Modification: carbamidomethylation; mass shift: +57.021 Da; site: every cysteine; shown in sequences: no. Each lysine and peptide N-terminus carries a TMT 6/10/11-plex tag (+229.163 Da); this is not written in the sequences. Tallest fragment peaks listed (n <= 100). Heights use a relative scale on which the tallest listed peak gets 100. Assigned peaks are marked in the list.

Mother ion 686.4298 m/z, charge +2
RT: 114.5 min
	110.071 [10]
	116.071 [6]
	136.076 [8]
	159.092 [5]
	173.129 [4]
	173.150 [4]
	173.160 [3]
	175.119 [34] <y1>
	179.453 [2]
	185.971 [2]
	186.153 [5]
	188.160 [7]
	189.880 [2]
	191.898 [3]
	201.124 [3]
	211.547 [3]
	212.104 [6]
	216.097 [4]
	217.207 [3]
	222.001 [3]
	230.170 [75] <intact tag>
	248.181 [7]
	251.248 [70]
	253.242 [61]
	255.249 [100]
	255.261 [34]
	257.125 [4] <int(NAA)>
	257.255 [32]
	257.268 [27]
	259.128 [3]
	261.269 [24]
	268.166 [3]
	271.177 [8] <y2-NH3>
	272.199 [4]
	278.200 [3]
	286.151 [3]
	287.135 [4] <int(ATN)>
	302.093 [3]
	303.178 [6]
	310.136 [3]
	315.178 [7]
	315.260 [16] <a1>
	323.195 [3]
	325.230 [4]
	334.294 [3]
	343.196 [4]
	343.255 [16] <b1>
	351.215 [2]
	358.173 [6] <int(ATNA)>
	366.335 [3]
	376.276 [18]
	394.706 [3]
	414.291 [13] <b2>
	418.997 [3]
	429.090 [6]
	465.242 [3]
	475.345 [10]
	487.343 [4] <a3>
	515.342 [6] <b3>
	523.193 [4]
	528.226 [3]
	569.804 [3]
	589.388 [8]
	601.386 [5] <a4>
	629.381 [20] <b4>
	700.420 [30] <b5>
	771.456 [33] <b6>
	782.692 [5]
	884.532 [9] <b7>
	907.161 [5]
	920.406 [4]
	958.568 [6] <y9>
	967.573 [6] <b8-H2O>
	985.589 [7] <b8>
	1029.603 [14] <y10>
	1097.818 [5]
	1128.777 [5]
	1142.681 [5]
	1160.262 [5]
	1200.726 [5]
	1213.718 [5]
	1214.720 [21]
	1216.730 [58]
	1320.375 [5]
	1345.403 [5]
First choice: LATNAAITVLR
Estimated probability: 99%
Molecular formula: C58[13C]4H111N16[15N]O17
Precursor mass error: +0.2 ppm
Intensity explained: 31%
Bonds covered: 9 of 10
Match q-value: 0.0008

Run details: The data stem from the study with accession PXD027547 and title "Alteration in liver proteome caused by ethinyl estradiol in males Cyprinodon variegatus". The biological material was derived from Cyprinodon variegatus. The proteins underwent trypsin digestion. The instrument in this experiment was LTQ Orbitrap Elite.